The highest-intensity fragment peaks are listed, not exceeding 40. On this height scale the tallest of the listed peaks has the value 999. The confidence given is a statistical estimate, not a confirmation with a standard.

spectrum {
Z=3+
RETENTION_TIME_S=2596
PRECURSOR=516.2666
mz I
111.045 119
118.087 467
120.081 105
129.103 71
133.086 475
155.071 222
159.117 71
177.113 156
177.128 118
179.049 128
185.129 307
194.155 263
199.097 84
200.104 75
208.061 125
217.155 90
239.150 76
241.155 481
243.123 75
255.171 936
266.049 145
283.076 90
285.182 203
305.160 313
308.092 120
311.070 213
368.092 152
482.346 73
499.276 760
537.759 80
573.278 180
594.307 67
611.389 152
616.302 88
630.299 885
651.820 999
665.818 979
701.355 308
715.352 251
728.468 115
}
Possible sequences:
1. DRDNNRVGFANAVV (high)
Mods: none
Formula: C64H103N23O22
Calculated monoisotopic mass: 1545.7648 Da
Share of listed intensity explained: 29%
Cleavages seen: 5 of 13
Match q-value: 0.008
Protein: Cathepsin D (Ctsd, P18242)
Organism: Mus musculus
Precursor neutral mass: 1545.778 Da
Assignments:
  118.087 y_1
  120.081 immonium F
  217.155 y_2
  537.759 b_9++
  573.278 b_10++
  630.299 b_11++
  665.818 b_12++
  715.352 b_13++

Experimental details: Derived from Mus musculus. Undigested sample; no protease applied. Fragmentation | HCD.